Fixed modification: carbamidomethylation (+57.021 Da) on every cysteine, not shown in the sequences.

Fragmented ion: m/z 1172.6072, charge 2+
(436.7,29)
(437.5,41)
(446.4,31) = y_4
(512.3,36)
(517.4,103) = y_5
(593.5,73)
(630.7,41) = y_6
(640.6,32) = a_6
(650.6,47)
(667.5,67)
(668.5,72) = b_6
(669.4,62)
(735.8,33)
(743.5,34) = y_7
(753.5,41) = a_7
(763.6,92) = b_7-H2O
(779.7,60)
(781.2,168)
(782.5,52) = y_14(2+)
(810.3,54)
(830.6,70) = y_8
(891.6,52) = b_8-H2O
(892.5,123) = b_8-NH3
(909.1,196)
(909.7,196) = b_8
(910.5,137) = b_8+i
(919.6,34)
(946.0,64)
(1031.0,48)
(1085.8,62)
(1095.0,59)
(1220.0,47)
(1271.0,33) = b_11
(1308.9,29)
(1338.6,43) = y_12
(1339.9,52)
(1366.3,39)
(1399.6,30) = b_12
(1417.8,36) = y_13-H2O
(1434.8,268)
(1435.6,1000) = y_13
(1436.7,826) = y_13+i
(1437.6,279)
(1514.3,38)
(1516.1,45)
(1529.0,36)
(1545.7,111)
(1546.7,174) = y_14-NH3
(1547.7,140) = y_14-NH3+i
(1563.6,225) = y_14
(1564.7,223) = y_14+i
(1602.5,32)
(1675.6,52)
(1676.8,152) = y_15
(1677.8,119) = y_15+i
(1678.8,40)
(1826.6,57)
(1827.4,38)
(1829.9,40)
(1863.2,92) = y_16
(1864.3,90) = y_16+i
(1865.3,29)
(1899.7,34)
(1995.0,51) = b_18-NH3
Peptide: VGPVEWLQPYTEDSLIALGEK (prob. 0.99)
Molecular formula: C108H166N24O34
Precursor mass error: +0.0 ppm
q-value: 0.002
Neutral mass: 2343.200 Da
Order not fixed by the main ion series: V1-E5, Y10-T11, L18-K21

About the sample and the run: Species in the dataset: Synechococcus sp. and Picosynechococcus sp. PCC 7002. The digestion used trypsin. Instrument used: Q Exactive HF-X. Fragment m/z values are accurate only to about 0.5.